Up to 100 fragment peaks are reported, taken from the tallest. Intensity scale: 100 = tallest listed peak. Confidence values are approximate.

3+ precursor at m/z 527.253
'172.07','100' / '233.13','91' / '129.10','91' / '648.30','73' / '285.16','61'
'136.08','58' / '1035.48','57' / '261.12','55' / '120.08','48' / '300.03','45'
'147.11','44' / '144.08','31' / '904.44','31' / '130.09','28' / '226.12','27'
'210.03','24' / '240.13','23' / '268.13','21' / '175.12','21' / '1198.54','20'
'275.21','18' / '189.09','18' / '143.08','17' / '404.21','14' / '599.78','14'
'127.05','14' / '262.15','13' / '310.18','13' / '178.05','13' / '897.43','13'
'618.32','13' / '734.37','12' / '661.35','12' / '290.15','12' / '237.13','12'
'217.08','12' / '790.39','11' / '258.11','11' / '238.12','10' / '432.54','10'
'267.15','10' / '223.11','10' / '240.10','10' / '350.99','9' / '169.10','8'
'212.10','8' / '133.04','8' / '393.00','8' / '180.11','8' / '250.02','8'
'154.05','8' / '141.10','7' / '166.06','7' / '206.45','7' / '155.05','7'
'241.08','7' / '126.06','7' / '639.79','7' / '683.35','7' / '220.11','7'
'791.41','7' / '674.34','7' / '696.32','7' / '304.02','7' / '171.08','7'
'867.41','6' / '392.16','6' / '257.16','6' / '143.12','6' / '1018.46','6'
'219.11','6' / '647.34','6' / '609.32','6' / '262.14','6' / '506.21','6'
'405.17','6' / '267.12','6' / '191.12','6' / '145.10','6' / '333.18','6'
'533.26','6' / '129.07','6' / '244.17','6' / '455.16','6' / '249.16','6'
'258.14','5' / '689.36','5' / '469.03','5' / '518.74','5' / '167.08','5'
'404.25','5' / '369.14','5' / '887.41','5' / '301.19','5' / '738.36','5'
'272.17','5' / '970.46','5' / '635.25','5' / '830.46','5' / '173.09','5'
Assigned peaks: y1-H2O at 129.10; y1-NH3 at 130.09; Y immonium at 136.08; a2 at 144.08; y1 at 147.11; b2-NH3 at 155.05; b2 at 172.07; a3 at 257.16; y4-NH3(2+) at 258.14; b3-H2O at 267.15; b3-NH3 at 268.13; y2 at 275.21; b3 at 285.16; int. PYM at 392.16; y3 at 404.25; y10(3+) at 432.54; int. PYMN at 506.21; y9(2+) at 599.78; int. PYMNE at 635.25; y10-NH3(2+) at 639.79; y10(2+) at 648.30; y5 at 661.35; y6 at 790.39; y7-NH3 at 887.41; y7 at 904.44; y8-NH3 at 1018.46; y8 at 1035.48; y9 at 1198.54
ID: NGIPYMNEEQEKK [0.99]
Share of listed intensity explained: 47%
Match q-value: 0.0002
Species: Homo sapiens
Residues the ladder does not order: N1-G2, E9-Q10

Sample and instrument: Sample species: Homo sapiens. Single-cell label-free proteomics compared human oocytes at the germinal vesicle (immature) stage with metaphase II oocytes matured in vitro or in vivo, to describe protein changes during maturation and heterogeneity of in vitro matured oocytes. Several oocytes were often taken from the same donor. Digestion was done with trypsin. MS2 spectra: HCD, acquired on Q Exactive HF.